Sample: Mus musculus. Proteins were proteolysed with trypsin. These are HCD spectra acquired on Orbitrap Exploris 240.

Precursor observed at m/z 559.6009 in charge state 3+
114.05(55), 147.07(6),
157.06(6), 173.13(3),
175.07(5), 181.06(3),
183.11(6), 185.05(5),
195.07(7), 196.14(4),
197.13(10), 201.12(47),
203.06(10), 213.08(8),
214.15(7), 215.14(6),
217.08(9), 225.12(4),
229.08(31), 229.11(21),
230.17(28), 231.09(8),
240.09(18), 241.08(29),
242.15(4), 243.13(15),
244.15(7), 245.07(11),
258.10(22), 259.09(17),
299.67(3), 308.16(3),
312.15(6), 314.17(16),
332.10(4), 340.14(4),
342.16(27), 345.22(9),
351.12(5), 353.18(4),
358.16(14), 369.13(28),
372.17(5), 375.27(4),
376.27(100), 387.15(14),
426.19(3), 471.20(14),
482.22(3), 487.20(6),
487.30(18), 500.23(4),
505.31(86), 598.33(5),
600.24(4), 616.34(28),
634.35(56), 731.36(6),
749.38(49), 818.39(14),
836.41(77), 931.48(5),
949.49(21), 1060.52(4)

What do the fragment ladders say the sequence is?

Given a precursor m/z of 559.6009 and a charge of 3+, the neutral mass equals 1675.781 Da.

y-ion series, C-terminus onward, starting at 19.018 (water plus a proton):
y1 376.27: +357.25 = K(+229.16)
y2 505.31: +129.04 = E
y3 634.35: +129.04 = E
y4 749.38: +115.03 = D
y5 836.41: +87.03 = S
y6 949.49: +113.08 = L/I
Last y -> MH+ (whole peptide): 727.30 = residues left unassigned

Reading from the N-terminal end, the b series starts at a proton (1.007):
b1 114.05: +113.04 = A with the terminal +42.01
b2 229.08: +115.03 = D
b3 342.16: +113.08 = L/I
b4 471.20: +129.04 = E
b5 600.24: +129.04 = E

From b 600.24, y 949.49 and the neutral mass: 128.07 = Q

With a calculated mass of 1675.799 Da, [+42.0106]-ADLEEQLSDEEK[+229.1629] is the matched peptide. Note that the steps do not separate L from I.

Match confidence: 99%
What each peak is: {"376.27": "y1", "505.31": "y2", "634.35": "y3", "749.38": "y4", "836.41": "y5", "949.49": "y6", "114.05": "b1", "229.08": "b2", "342.16": "b3", "471.20": "b4", "600.24": "b5", "487.30": "y2-18", "244.15": "y2-18^2", "616.34": "y3-18", "731.36": "y4-18", "818.39": "y5-18", "931.48": "y6-18", "1060.52": "y7-17", "314.17": "a3", "173.13": "int(LS-28)", "175.07": "int(SD-28)", "183.11": "int(LS-18)", "185.05": "int(SD-18)", "201.12": "int(LS)", "203.06": "int(SD)", "214.15": "int(QL-28)", "215.14": "int(LE-28)", "217.08": "int(DE-28)", "225.12": "int(LE-18)", "229.11": "int(DL)", "231.09": "int(EE-28)", "240.09": "int(EQ-18)", "241.08": "int(EE-18)", "242.15": "int(QL)", "243.13": "int(LE)", "245.07": "int(DE)", "258.10": "int(EQ)", "259.09": "int(EE)", "332.10": "int(SDE)", "340.14": "int(DLE-18)", "358.16": "int(DLE)", "369.13": "int(EEQ-18)", "372.17": "int(LEE)", "387.15": "int(EEQ)", "487.20": "int(DLEE)", "500.23": "int(LEEQ)", "230.17": "whole tag"}